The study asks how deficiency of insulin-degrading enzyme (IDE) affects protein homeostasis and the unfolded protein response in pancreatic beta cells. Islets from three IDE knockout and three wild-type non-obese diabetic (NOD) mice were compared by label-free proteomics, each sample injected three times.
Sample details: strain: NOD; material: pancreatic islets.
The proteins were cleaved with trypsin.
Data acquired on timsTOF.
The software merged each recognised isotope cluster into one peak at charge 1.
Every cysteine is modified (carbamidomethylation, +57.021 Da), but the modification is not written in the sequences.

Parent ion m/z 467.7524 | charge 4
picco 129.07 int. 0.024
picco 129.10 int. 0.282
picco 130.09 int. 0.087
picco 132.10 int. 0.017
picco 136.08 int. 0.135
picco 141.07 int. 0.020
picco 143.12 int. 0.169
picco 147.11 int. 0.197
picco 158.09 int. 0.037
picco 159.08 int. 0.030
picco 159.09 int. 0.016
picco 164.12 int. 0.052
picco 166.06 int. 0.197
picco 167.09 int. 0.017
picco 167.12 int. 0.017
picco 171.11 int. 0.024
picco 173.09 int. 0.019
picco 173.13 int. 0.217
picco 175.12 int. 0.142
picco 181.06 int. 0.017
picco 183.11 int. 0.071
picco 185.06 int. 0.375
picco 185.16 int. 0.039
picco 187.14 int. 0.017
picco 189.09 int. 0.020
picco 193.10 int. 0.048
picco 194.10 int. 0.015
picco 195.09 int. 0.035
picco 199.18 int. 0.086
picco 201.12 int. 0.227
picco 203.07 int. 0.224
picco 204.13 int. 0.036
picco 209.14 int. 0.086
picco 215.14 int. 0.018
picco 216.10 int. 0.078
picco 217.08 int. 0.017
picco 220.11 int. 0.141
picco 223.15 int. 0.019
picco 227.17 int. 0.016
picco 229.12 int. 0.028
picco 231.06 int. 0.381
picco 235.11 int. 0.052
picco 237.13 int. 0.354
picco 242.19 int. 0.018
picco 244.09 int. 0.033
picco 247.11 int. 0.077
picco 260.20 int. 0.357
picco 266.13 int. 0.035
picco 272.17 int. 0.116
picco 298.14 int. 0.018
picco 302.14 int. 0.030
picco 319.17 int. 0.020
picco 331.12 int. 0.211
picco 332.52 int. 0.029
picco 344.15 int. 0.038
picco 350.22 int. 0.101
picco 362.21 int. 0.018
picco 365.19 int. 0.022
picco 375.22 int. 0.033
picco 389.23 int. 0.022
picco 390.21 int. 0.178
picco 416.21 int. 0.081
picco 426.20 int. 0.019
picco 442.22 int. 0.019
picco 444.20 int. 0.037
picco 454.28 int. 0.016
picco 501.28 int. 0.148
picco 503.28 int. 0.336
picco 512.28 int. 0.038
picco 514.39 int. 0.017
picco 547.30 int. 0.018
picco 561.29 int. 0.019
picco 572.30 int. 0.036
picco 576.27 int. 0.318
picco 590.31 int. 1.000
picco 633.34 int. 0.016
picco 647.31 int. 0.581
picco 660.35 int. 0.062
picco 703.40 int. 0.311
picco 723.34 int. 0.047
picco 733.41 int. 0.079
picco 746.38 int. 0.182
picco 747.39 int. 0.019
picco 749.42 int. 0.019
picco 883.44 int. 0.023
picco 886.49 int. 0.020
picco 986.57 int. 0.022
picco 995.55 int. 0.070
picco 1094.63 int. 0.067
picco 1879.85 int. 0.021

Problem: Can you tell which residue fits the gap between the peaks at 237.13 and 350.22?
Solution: The two peaks differ by 113.09; this matches leucine or isoleucine (L/I), residue mass 113.08.

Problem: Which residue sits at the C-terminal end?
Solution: Arginine, i.e. R.

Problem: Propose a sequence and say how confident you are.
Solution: VHLIGHSLGAHVAGEAGSR (99%)

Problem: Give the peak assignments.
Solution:
mz,ion
158.09,y1-17
175.12,y1
209.14,a2
216.10,int. AGS
237.13,b2
266.13,int. GAH
302.14,y3-17
319.17,y3
350.22,b3
365.19,int. GAHV
390.21,y4
442.22,y9^2
576.27,y6
590.31,y18^3
647.31,y7
746.38,y8
883.44,y9

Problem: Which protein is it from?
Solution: Inactive pancreatic lipase-related protein 1 (Pnliprp1, Q5BKQ4), residues 165 to 183.

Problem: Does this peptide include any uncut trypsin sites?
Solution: Missed sites: 0.

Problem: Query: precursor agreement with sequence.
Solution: The error is -0.4 ppm, given a calculated m/z of 467.7526.